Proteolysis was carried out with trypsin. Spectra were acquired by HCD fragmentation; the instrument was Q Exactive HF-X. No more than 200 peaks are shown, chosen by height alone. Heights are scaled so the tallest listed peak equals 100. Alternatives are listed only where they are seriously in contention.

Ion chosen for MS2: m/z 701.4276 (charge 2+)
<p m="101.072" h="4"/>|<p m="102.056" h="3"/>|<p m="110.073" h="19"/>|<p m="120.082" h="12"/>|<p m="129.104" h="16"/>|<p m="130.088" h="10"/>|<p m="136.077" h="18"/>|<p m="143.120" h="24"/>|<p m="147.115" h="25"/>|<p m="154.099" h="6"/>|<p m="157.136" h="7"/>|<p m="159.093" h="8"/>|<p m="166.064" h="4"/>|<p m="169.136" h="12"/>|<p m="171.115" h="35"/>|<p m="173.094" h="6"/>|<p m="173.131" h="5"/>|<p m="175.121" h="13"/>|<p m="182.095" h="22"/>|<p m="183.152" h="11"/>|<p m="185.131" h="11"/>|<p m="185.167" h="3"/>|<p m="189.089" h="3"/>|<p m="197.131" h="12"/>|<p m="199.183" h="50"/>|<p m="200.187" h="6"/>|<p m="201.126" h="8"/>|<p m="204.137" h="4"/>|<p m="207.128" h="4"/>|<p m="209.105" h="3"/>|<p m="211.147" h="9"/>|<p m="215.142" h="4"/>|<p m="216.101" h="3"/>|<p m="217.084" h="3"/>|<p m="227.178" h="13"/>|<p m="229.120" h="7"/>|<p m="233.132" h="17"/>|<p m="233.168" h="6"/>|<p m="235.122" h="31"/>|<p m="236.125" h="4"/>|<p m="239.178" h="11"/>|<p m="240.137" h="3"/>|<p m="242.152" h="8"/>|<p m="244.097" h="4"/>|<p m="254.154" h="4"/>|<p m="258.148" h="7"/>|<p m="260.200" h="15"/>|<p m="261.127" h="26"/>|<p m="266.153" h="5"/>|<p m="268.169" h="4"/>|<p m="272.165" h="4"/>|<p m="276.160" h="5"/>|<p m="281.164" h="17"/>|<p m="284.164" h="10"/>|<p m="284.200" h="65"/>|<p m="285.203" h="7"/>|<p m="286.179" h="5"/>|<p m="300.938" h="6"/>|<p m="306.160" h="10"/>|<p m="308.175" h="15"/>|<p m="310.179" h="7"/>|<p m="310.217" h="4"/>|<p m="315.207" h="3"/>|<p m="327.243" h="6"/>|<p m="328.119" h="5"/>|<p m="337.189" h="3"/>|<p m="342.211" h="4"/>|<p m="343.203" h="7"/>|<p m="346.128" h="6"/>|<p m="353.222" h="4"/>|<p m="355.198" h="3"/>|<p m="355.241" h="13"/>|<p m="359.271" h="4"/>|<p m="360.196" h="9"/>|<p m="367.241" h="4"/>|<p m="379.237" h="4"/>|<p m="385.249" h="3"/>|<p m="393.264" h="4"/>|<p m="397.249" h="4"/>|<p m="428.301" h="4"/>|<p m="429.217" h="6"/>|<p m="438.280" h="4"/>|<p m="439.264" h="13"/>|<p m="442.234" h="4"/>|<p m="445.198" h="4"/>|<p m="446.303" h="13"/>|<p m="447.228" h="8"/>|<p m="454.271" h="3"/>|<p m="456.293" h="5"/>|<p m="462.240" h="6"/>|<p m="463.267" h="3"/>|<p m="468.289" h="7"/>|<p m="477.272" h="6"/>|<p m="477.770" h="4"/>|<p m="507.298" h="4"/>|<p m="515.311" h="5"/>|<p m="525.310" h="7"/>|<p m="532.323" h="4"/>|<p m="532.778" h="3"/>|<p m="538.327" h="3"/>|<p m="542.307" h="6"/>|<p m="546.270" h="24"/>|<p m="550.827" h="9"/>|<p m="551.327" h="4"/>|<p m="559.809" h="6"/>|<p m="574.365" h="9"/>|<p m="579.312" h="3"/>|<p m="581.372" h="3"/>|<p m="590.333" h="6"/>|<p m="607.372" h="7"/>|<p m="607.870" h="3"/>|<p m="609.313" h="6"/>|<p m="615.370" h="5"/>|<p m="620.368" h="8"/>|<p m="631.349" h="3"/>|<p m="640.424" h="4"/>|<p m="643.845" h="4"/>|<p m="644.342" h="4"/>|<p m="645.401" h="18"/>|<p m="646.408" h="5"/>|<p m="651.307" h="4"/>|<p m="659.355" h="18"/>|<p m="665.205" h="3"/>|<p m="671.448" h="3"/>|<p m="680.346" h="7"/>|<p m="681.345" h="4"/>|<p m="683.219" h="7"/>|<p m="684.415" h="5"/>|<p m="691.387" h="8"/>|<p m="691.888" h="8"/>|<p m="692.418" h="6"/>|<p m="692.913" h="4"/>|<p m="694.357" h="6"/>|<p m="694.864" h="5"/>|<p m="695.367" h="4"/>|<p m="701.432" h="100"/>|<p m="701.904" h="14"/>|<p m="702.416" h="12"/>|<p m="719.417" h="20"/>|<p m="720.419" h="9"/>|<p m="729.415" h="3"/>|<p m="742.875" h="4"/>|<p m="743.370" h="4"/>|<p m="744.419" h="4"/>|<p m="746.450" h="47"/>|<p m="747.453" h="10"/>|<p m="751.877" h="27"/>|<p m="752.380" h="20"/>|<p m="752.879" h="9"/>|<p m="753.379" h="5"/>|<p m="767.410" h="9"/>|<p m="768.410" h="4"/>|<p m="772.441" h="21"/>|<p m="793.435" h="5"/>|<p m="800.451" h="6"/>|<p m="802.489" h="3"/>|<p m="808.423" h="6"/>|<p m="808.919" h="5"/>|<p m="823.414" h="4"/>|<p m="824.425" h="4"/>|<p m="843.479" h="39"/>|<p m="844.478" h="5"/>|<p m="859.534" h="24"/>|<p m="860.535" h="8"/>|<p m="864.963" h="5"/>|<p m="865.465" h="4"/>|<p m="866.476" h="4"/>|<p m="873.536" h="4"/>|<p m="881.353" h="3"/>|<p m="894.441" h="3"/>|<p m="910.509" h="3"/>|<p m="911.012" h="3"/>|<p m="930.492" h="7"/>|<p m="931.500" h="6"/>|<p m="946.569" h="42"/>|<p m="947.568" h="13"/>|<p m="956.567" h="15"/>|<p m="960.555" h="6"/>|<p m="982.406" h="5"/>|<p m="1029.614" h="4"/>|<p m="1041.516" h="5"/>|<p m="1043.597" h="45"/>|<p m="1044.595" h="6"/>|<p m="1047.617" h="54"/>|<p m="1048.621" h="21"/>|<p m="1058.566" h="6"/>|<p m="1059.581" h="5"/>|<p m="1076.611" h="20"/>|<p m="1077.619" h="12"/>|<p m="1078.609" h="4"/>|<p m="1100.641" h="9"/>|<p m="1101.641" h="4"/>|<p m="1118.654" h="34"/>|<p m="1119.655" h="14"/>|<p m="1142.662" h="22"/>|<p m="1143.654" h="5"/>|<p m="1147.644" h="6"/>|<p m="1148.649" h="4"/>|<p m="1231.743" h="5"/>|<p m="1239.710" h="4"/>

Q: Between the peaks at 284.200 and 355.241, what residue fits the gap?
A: Observed difference: 71.041. Matching residue: alanine (A). Residue mass: 71.037.

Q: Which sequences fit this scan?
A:
#1 GLLATSLTAQSVLK - 99%

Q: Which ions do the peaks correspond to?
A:
- imm Q, 101.07
- y1-H2O, 129.10
- y1-NH3, 130.09
- a2, 143.12
- y1, 147.12
- b2, 171.12
- y2, 260.20
- internal-LAT-H2O, 268.17
- b3, 284.20
- b3 isotope, 285.20
- internal-LAT, 286.18
- a4, 327.24
- b4, 355.24
- y3, 359.27
- b5-H2O, 438.28
- y4, 446.30
- y10-H2O++, 515.31
- b6-H2O, 525.31
- y11-H2O++, 550.83
- y11-H2O++ isotope, 551.33
- y5, 574.37
- y12-H2O++, 607.37
- y12-H2O++ isotope, 607.87
- y6, 645.40
- y6 isotope, 646.41
- parent-H2O++, 692.42
- parent-H2O++ isotope, 692.91
- parent++, 701.43
- y7, 746.45
- y7 isotope, 747.45
- y8, 859.53
- y8 isotope, 860.54
- y9, 946.57
- y9 isotope, 947.57
- y10-H2O, 1029.61
- y10, 1047.62
- y10 isotope, 1048.62
- y11-H2O, 1100.64
- y11-H2O isotope, 1101.64
- y11, 1118.65
- y11 isotope, 1119.66
- b12, 1142.66
- y12, 1231.74
Probably mixed in: YPVSIALLGQADR, charge 2, m/z 701.89; its peaks: y1 175.12, b2 261.13, b3 360.20, b4 447.23, y5 546.27, b6 631.35, y6 659.36, y7 772.44, y8 843.48, y9 956.57, y10 1043.60